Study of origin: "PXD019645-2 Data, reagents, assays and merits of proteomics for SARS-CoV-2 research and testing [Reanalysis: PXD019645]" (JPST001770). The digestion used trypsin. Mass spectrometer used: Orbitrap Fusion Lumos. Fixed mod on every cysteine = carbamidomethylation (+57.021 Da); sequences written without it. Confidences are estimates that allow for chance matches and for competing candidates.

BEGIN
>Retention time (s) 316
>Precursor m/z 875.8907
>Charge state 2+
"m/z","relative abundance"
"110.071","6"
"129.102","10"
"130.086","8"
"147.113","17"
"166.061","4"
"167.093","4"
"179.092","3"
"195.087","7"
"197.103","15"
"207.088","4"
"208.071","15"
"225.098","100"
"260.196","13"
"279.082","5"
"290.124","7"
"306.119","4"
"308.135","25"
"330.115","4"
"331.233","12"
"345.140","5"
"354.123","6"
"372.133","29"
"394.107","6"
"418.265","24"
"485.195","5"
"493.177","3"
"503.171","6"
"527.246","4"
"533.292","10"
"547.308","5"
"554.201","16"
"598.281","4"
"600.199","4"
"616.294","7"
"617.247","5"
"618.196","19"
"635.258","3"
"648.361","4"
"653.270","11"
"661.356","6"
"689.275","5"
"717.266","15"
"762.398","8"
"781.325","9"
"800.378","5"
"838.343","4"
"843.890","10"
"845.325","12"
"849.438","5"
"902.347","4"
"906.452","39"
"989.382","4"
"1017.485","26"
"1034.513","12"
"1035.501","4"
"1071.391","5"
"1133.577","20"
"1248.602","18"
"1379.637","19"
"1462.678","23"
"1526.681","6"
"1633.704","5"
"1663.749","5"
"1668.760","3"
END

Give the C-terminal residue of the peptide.
Lysine (K).

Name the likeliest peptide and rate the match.
1) SHM[Oxidation]MDVQGSTQDSAIK (confidence 99%)

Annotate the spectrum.
110.071 Imm-H; 129.102 y1-H2O; 130.086 y1-NH3; 147.113 y1; 197.103 a2; 207.088 b2-H2O; 225.098 b2; 260.196 y2; 279.082 internal M[Oxidation]M; 308.135 b3-CH4SO; 331.233 y3; 345.140 internal TQD; 354.123 b3-H2O; 372.133 b3; 394.107 internal M[Oxidation]MD; 418.265 y4; 493.177 internal M[Oxidation]MDV; 503.171 b4; 533.292 y5; 554.201 b5-CH4SO; 616.294 y12-NH3 2+; 618.196 b5; 653.270 b6-CH4SO; 661.356 y6; 689.275 a6; 717.266 b6; 762.398 y7; 781.325 b7-CH4SO; 838.343 b8-CH4SO; 843.890 precursor-CH4SO 2+; 845.325 b7; 902.347 b8; 906.452 y9; 989.382 b9; 1017.485 y10-NH3; 1034.513 y10; 1133.577 y11; 1248.602 y12; 1379.637 y13; 1462.678 y14-CH4SO; 1526.681 y14; 1663.749 y15

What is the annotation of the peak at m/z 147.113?
The peak at m/z 147.113 is the ion y1, which here means the last residue (K), charge 1+.

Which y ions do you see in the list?
y1, y2, y3, y4, y5, y6, y7, y9, y10, y11, y12, y13, y14 and y15.